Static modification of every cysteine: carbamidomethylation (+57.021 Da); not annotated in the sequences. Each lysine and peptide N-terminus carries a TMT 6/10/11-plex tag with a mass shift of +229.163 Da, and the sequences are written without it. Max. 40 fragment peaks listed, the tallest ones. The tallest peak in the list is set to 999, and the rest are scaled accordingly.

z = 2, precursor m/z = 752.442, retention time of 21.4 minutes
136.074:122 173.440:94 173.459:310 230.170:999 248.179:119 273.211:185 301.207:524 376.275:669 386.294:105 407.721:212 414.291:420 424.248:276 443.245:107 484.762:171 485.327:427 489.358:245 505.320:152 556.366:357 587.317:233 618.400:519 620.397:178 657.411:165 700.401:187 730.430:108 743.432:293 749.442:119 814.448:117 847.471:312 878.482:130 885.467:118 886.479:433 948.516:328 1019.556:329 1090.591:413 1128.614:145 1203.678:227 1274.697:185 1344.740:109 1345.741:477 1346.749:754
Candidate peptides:
- ALAATGGDLEK (confidence 0.99)
Mods: only the fixed ones; Explained intensity: 62%; Bonds covered: 8 of 10; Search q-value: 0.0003; Stretches of unproven order: G6-D8
Identified fragments: 230.170 [cleaved tag], 273.211 [a1], 301.207 [b1], 376.275 [y1], 386.294 [a2], 414.291 [b2], 485.327 [b3], 505.320 [y2], 556.366 [b4], 618.400 [y3], 657.411 [b5], 743.432 [precursor-18^2], 847.471 [y6], 886.479 [b8], 948.516 [y7], 1019.556 [y8], 1090.591 [y9], 1128.614 [b10], 1203.678 [y10]
Looks chimeric with: GHYLNATAGTCEEMIK [z=3] - 424.248 [b2], 489.358 [y2], 587.317 [b3], 620.397 [y3], 700.401 [b4], 749.442 [y4], 878.482 [y5]

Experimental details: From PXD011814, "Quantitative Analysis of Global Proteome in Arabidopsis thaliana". Material from Arabidopsis thaliana was analysed. The sample: material: seedling. Enzyme used for proteolysis: trypsin. Tandem mass spectra were obtained on Q Exactive by means of HCD fragmentation.